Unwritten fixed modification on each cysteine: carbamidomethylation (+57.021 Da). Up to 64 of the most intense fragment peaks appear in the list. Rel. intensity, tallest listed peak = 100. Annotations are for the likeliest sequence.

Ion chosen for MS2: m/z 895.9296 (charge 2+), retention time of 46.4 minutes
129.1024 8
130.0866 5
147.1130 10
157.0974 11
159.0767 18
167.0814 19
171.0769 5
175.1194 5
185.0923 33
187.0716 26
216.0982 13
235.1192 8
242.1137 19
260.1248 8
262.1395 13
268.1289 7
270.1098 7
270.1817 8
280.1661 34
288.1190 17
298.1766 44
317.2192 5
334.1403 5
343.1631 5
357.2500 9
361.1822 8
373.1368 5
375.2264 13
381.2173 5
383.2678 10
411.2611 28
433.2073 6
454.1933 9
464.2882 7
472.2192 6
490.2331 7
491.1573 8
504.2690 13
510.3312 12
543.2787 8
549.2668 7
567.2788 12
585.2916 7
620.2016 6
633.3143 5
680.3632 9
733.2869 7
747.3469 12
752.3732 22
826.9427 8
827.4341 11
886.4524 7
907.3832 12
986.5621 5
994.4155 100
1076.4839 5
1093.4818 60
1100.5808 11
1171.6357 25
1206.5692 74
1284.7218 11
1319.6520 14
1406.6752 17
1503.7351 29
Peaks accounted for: 994.4155 (y8), 1206.5692 (y10), 1093.4818 (y9), 298.1766 (internal-PSI), 280.1661 (internal-PSI-H2O), 185.0923 (internal-PS), 1503.7351 (y13), 411.2611 (internal-PSIL), 187.0716 (b2), 752.3732 (y13 2+), 167.0814 (internal-PS-H2O), 159.0767 (a2), 288.1190 (b3), 1406.6752 (y12), 1319.6520 (y11), 375.2264 (y3), 504.2690 (y4), 262.1395 (y2), 907.3832 (y7), 567.2788 (b6-H2O), 747.3469 (y6), 510.3312 (internal-PSILV), 157.0974 (internal-PS-CO), 147.1130 (y1), 454.1933 (b5-H2O), 680.3632 (b7-H2O), 260.1248 (a3), 129.1024 (y1-H2O), 491.1573 (internal-SCNE), 585.2916 (b6), 270.1098 (b3-H2O), 633.3143 (y5), 373.1368 (internal-NEE), 130.0866 (y1-NH3)
Suggested sequence: DATPSILVSCNEELDK
Conf.: 99%
Could also be: none
Modified residues: only the fixed ones | Molecular formula: C74H123N19O30S | Theoretical neutral mass: 1789.8404 Da | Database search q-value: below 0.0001 | Precursor neutral mass: 1789.845 Da

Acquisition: Apparently 1 µg total protein injected on a Q Exactive with a 12 cm column at room temperature; acetic acid may have been used in extraction. The proteins underwent trypsin digestion. Fragmented using HCD.